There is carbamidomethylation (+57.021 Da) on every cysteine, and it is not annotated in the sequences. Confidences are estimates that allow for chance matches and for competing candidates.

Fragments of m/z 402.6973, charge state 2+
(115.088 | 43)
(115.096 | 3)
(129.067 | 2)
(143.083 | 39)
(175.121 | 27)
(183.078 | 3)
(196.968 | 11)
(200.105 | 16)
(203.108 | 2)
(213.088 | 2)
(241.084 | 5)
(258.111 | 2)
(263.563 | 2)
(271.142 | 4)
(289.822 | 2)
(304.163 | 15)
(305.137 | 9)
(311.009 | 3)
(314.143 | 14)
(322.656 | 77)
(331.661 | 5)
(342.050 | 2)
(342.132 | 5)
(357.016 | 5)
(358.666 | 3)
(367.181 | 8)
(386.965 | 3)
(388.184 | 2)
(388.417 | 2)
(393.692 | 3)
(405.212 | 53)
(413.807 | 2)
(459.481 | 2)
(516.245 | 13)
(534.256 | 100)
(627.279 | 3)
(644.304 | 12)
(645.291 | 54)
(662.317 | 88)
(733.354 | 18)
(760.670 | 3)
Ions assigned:
y(4)+: 534.256
y(5)+: 662.317
y(5)-H2O++: 322.656
y(5)-NH3+: 645.291
y(3)+: 405.212
a(2)+: 115.088
b(2)+: 143.083
y(1)+: 175.121
y(6)+: 733.354
internal AQ: 200.105
y(2)+: 304.163
y(4)-H2O+: 516.245
y(5)-H2O+: 644.304
y(6)++: 367.181
y(5)++: 331.661
b(3)+: 271.142
y(6)-NH3++: 358.666
parent-H2O++: 393.692
y(3)-NH3+: 388.184
internal QE: 258.111
Best hit: AAQETER, secure
Elemental formula: C31H53N11O14
Species: Homo sapiens
Observed mass: 803.380 Da
Residues whose order the peaks leave open: none

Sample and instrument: Derived from Homo sapiens. The proteins had been digested by trypsin. MS2 fragmentation method: HCD.